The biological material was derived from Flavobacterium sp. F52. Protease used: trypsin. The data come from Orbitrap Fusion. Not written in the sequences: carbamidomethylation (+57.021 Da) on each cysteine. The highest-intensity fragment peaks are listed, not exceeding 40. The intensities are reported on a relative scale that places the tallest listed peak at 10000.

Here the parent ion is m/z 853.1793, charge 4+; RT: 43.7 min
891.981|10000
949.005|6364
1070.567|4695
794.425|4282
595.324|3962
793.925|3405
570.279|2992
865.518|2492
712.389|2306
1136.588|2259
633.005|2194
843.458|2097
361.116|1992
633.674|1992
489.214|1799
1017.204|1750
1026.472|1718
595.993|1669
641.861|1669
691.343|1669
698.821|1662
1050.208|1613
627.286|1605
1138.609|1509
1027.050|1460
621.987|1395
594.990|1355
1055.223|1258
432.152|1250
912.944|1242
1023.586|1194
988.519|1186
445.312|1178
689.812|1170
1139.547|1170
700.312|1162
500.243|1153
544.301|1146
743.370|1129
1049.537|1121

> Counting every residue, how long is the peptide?
It contains 33 residues.

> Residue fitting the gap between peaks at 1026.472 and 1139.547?
The peaks are 113.075 apart, matching leucine or isoleucine (L/I) with residue mass 113.084.

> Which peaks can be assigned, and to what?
{"445.312": "y4", "865.518": "y8", "1023.586": "y10 +SA", "1138.609": "y11 +D", "712.389": "y14^2 +TLA", "793.925": "y15^2 +Y", "843.458": "y16^2 +V", "891.981": "y17^2 +P", "594.990": "y17^3", "949.005": "y18^2 +N", "633.005": "y18^3", "1027.050": "y20^2 +GV", "1070.567": "y21^2 +S", "1017.204": "y30^3", "1055.223": "y31^3 +N", "361.116": "b3 +DMN", "432.152": "b4 +A", "1026.472": "b10", "1139.547": "b11 +I", "570.279": "b11^2", "627.286": "b12-17^2", "698.821": "b14-18^2", "794.425": "y15^2 M+1"}

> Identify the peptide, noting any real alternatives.
DMNAGSVHTLIMSGVNPVYTLADSASFVSGLKK (confidence 0.99)

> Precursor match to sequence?
The calculated m/z is 853.1837, so the error is -5.2 ppm.

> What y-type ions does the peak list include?
y4, y8, y10, y11, y14, y15, y16, y17, y18, y20, y21, y30 and y31.

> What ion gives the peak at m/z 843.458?
The identity of the m/z 843.458 peak is y16^2: the last 16 residues (VYTLADSASFVSGLKK), charge 2+.